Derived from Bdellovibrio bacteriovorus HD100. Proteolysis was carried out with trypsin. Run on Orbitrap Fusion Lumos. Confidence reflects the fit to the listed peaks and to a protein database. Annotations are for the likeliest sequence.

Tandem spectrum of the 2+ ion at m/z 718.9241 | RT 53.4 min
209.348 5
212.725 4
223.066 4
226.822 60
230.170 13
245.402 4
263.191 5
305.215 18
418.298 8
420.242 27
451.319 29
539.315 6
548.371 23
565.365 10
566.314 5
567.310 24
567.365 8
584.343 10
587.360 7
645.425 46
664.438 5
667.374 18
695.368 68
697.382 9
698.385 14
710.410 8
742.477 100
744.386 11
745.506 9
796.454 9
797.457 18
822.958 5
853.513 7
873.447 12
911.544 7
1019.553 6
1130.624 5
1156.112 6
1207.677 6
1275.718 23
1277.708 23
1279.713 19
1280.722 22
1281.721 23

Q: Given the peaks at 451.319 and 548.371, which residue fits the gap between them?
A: The separation is 97.052, consistent with proline (P) at residue mass 97.053.

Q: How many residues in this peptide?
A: Its length is 7 residues.

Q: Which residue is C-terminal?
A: Lysine, written K.

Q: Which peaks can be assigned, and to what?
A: [(742.477, "y4+"), (695.368, "b3+"), (645.425, "y3+"), (451.319, "y1+"), (420.242, "b1+"), (567.310, "b2+"), (548.371, "y2+"), (667.374, "a3+"), (305.215, "cleaved tag"), (710.410, "parent-NH3++"), (853.513, "y5-NH3+"), (539.315, "a2+")]

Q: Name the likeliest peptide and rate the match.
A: (+304.21)-DFQPPPK(+304.21) [0.99]

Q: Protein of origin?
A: Ribosomal RNA small subunit methyltransferase A (rsmA, Q6MQ47), residues 181 to 187.

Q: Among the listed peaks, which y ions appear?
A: y1, y2, y3 and y4.

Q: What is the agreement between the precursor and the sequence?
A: The m/z should be 718.9233 in theory, so the error is +1.1 ppm.